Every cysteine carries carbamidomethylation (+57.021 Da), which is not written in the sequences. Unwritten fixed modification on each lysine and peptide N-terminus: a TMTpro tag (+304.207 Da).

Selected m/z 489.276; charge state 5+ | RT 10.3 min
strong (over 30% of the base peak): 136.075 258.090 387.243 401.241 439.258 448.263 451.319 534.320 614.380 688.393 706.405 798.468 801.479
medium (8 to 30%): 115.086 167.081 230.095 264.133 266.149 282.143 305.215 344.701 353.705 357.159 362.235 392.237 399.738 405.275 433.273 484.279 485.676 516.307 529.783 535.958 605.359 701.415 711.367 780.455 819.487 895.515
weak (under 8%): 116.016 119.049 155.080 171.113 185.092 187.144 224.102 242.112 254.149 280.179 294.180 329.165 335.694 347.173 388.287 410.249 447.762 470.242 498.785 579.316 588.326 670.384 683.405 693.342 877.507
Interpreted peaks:
136.075 → imm. Y
167.081 → internal-PS-18
171.113 → internal-LG
185.092 → internal-PS
230.095 → internal-PC-28
258.090 → internal-PC
264.133 → internal-PPS-18
282.143 → internal-PPS
305.215 → cleaved tag
357.159 → internal-PCV
362.235 → b1
399.738 → y4^2
405.275 → a2
433.273 → b2
439.258 → y5-18^2
448.263 → y5^2
451.319 → y1
470.242 → internal-LPCV
485.676 → p-18^5
498.785 → y6^2
516.307 → b3-18
534.320 → b3
605.359 → b4
614.380 → y2
683.405 → y3-18
688.393 → b5-18
701.415 → y3
706.405 → b5
780.455 → y4-18
798.468 → y4
801.479 → b6-18
819.487 → b6
877.507 → y5-18
895.515 → y5
Match: GATATLPCVLGTTPPSYK
Estimated probability: 99%
Also possible: none close
Modifications: only the fixed ones | Chemical formula: C97[13C]14H182N22[15N]4O32S | Matched intensity: 71% | Cleavages seen: 12 of 17 | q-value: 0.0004 | From protein: Hyaluronan and proteoglycan link protein 2 (HAPLN2, Q9GZV7) | Position in protein: 50-67 | Protein's organism: Homo sapiens | Precursor neutral mass: 2441.344 Da | Stretches of unproven order: P7-T12

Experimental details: Sample source (organism): Homo sapiens. Sample details: run type: fraction series; material: spinal cord tissue; extract: high-pH reversed-phase peptide fraction; fraction: 23. Protease for the digest: trypsin. Spectra from Orbitrap Astral, fragmentation method HCD.